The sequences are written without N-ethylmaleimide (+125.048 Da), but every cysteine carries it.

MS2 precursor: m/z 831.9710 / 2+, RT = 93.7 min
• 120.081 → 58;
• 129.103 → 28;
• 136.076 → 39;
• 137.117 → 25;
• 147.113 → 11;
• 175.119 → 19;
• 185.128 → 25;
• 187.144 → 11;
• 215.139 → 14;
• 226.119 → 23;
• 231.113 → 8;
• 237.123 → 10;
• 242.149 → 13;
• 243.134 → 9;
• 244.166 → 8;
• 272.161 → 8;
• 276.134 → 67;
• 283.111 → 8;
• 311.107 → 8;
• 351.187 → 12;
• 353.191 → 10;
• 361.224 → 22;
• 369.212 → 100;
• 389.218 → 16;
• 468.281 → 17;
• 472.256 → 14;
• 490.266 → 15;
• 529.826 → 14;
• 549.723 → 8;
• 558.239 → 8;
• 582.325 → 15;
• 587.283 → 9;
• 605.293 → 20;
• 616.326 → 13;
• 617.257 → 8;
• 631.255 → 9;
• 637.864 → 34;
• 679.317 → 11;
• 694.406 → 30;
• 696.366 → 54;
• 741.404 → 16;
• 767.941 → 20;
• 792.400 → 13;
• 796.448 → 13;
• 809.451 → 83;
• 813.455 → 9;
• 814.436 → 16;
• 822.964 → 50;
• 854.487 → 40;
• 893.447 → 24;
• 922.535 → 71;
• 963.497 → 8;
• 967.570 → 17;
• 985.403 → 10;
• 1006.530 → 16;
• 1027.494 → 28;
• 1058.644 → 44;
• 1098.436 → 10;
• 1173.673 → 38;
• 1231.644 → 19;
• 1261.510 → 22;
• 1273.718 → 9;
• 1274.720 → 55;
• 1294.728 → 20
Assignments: y1 at 185.13, y2 at 272.16, y3 at 369.21, y4 at 468.28, y5 at 582.33, y6 at 696.37, y7 at 809.45, y8 at 922.54, y9 at 1058.64, y9^2+ at 529.83, y10 at 1173.67, y11 at 1274.72, y11^2+ at 637.86, y12^2+ at 694.41, y13^2+ at 767.94, y14^2+ at 796.45, b3 at 276.13, b4 at 389.22, b5 at 490.27, b6 at 605.29, b7 at 741.40, b8 at 854.49, b9 at 967.57, b12 at 1294.73, b5-18 at 472.26, b6-18 at 587.28, a4 at 361.22, prec-18^2+ at 822.96, int LT-28 at 187.14, int LT at 215.14, int TDK[Label:13C(6)15N(2)] at 353.19, immonium F at 120.08
Best match: AGFLTDK[Label:13C(6)15N(2)]IINNVPSR[Label:13C(6)15N(4)], 0.99
Mods: a heavy SILAC label on K7 and a heavy SILAC label on R15 | Monoisotopic mass: 1661.9220 Da | Explained intensity: 69% | Cleavages seen: 14 of 14 | Taxon: Drosophila melanogaster | Observed mass: 1661.927 Da | Residues the ladder does not order: none

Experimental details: Material from Drosophila melanogaster was analysed. enzyme=trypsin. Which instrument and fragmentation? Q Exactive Plus and HCD.